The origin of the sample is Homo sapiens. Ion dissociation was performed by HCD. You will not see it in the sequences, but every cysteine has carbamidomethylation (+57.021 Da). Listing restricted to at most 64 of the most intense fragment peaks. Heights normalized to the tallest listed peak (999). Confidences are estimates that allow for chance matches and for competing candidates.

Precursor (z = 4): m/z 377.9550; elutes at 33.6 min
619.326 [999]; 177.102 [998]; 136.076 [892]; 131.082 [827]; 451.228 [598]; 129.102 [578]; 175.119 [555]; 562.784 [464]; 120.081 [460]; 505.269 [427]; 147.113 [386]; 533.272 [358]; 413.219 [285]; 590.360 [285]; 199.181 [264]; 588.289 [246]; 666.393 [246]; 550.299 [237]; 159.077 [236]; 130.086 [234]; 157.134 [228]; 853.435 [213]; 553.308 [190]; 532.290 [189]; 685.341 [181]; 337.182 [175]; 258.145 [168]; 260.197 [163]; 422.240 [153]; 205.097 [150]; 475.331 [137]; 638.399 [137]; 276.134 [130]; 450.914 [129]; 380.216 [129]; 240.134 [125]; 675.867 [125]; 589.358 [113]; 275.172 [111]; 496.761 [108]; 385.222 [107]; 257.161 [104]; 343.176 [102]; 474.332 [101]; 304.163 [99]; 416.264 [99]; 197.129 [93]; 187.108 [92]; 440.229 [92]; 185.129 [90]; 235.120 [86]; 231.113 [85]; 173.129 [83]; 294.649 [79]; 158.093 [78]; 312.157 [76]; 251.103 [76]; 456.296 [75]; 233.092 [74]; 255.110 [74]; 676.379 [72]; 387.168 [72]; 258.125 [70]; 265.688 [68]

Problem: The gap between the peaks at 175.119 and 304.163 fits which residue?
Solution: The step is 129.044; glutamate (E) has residue mass 129.043 and matches it.

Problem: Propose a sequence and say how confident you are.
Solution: SALIDRPAPHFER - secure

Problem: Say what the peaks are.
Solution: 120.081 -> F immonium; 131.082 -> a(2); 157.134 -> AL-CO internal; 158.093 -> y(1)-NH3; 159.077 -> b(2); 175.119 -> y(1); 185.129 -> AL internal; 235.120 -> PH internal; 294.649 -> y(4)^2; 304.163 -> y(2); 337.182 -> y(8)^3; 343.176 -> y(5)^2; 385.222 -> IDR internal; 413.219 -> y(10)^3; 440.229 -> DRPA internal; 450.914 -> y(11)^3; 451.228 -> y(3); 496.761 -> y(8)-NH3^2; 505.269 -> y(8)^2; 562.784 -> y(9)^2; 588.289 -> y(4); 619.326 -> y(10)^2; 675.867 -> y(11)^2; 685.341 -> y(5); 853.435 -> y(7)

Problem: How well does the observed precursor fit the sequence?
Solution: Theoretical m/z 377.9547; mass error +0.9 ppm.